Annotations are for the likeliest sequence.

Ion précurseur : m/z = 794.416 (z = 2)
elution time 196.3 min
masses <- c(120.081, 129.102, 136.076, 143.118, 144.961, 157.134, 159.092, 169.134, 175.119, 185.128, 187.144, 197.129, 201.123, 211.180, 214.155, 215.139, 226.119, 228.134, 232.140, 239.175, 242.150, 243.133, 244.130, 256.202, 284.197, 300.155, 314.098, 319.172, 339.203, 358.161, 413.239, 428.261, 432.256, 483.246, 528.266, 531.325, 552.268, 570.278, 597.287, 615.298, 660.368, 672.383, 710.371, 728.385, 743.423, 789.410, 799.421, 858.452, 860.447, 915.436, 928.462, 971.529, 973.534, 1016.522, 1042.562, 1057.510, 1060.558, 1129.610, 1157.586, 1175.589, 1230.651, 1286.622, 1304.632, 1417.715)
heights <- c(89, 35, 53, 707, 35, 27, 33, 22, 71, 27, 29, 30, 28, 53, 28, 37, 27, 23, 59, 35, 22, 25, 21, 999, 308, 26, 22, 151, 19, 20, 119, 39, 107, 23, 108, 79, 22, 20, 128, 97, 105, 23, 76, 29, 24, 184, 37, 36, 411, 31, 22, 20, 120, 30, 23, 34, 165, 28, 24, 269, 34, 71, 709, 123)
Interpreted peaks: 175.12 is y(1) +R, 232.14 is y(2) +G, 319.17 is y(3) +S, 432.26 is y(4) +L, 531.33 is y(5) +V, 660.37 is y(6) +E, 789.41 is y(7) +E, 860.45 is y(8) +A, 973.53 is y(9) +L, 1060.56 is y(10) +S, 1175.59 is y(11) +D, 1304.63 is y(12) +E, 1417.72 is y(13) +L, 284.20 is b(2) +[Carbamidomethyl]-LL, 413.24 is b(3) +E, 528.27 is b(4) +D, 615.30 is b(5) +S, 728.39 is b(6) +L, 799.42 is b(7) +A, 928.46 is b(8) +E, 1057.51 is b(9) +E, 1042.56 is y(10)-18, 1157.59 is y(11)-18, 1286.62 is y(12)-18, 597.29 is b(5)-18, 710.37 is b(6)-18, 143.12 is a(1), 256.20 is a(2), 157.13 is int. LA-28, 185.13 is int. LA, 201.12 is int. SL, 215.14 is int. LE-28, 243.13 is int. LE, 358.16 is int. LED
Peptide call: [Carbamidomethyl]-LLEDSLAEEVLSGR (likely)

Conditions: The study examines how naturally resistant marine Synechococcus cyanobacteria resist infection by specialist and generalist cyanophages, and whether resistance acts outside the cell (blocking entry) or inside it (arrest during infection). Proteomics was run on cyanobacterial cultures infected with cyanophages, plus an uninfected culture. Sample details: organism: Synechococcus; treatment: cyanophage infection. Protein digestion was performed with trypsin. Spectra were acquired by HCD fragmentation; the instrument was Q Exactive.